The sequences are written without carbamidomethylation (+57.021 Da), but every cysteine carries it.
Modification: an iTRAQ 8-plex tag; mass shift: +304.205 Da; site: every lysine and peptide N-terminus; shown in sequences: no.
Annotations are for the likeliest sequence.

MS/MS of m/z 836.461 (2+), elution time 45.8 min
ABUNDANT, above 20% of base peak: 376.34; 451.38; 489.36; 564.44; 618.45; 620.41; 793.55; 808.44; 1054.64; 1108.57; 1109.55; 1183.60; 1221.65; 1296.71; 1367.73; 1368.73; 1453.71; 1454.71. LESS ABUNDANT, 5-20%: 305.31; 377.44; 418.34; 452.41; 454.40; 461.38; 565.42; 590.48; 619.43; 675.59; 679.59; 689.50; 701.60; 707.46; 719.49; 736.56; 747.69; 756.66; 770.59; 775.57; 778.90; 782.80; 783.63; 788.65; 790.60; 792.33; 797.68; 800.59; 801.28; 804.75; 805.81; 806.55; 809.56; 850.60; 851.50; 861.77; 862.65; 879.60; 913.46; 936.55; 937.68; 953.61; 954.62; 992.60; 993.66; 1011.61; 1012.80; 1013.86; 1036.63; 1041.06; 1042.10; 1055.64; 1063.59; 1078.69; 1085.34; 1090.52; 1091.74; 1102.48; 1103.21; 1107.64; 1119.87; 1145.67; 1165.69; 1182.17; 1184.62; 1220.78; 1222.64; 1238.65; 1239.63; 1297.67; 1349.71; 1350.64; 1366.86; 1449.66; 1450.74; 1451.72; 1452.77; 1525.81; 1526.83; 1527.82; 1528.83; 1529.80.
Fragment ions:
- b8, 1108.57
- y2, 564.44
- b1, 376.34
- b8 13C, 1109.55
- b3, 618.45
- y7, 1054.64
- y1, 451.38
- y9, 1296.71
- b2, 489.36
- y8, 1183.60
- y5, 793.55
- b9, 1221.65
- y7 13C, 1055.64
- y9 13C, 1297.67
- y6, 953.61
- y2 13C, 565.42
- b6, 936.55
- b3 13C, 619.43
- b4, 719.49
- b9 13C, 1222.64
- y8 13C, 1184.62
- a5, 851.50
- b5, 879.60
- b4-H2O, 701.60
- b7, 993.66
- a2, 461.38
- a3, 590.48
- b8-H2O, 1090.52
- y6 13C, 954.62
- y4, 736.56
- y5-H2O, 775.57
- b6 13C, 937.68
- b1 13C, 377.44
- y7-H2O, 1036.63
- y3, 679.59
- y1 13C, 452.41
First choice: ALETCGGDLK
How sure: 0.99
Modified residues: only the fixed ones; Chemical formula: C57[13C]14H122N18[15N]2O23S; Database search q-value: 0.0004; From protein: Elongation factor Ts, mitochondrial (Tsfm, Q9QYU2); Residues: 66-75; Measured neutral mass: 1670.907 Da; Residues whose order the peaks leave open: none

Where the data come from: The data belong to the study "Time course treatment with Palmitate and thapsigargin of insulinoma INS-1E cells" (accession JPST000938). The origin of the sample is Rattus rattus. Experimental condition: material: INS-1E insulinoma cells; strain: INS-1E. enzyme=trypsin. Mass spectrometer LTQ Orbitrap Velos, fragmentation CID. MS2 resolution: low (0.5 m/z tolerance).